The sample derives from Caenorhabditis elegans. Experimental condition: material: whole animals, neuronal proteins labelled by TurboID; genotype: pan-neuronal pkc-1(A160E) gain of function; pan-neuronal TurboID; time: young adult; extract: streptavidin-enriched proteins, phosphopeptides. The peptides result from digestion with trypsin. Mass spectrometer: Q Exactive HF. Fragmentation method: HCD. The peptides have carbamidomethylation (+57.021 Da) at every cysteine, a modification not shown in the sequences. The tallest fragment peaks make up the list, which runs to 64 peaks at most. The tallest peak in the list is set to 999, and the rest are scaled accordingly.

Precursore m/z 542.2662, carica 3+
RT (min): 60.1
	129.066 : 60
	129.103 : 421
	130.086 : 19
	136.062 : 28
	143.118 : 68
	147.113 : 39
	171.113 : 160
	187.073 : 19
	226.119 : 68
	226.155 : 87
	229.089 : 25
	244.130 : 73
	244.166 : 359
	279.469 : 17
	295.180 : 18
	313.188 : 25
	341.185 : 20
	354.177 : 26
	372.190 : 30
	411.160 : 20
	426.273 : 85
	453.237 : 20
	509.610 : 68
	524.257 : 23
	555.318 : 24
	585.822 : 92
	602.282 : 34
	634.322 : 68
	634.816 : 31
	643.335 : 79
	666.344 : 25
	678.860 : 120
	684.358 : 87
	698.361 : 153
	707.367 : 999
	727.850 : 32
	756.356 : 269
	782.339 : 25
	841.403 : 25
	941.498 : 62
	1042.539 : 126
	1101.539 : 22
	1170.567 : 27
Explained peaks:
- y1+, 147.11
- y2+, 244.17
- y3+, 411.16
- y4+, 524.26
- y6+, 782.34
- y10++, 634.82
- y12++, 727.85
- y13++, 756.36
- b2+, 171.11
- b10+, 1101.54
- y1-H2O+, 129.10
- y1-NH3+, 130.09
- y2-H2O+, 226.16
- y3-H3PO4+, 313.19
- y4-H3PO4+, 426.27
- y5-H3PO4+, 555.32
- y6-H3PO4+, 684.36
- y8-H3PO4+, 941.50
- y9-H3PO4+, 1042.54
- y10-H3PO4++, 585.82
- y11-H3PO4++, 643.34
- y12-H3PO4++, 678.86
- y13-H3PO4++, 707.37
- a2+, 143.12
- prec-H3PO4+++, 509.61
- internal GA, 129.07
- internal AD, 187.07
- internal DK, 244.13
- internal GADK, 372.19
Top candidate: IGADKTEKEEIS[Phospho]PK (near certain)
Elemental formula: C66H114N17O28P
Monoisotopic mass: 1623.7757 Da
Share of listed intensity explained: 86%
Bond coverage: 8 of 13
Species: Caenorhabditis elegans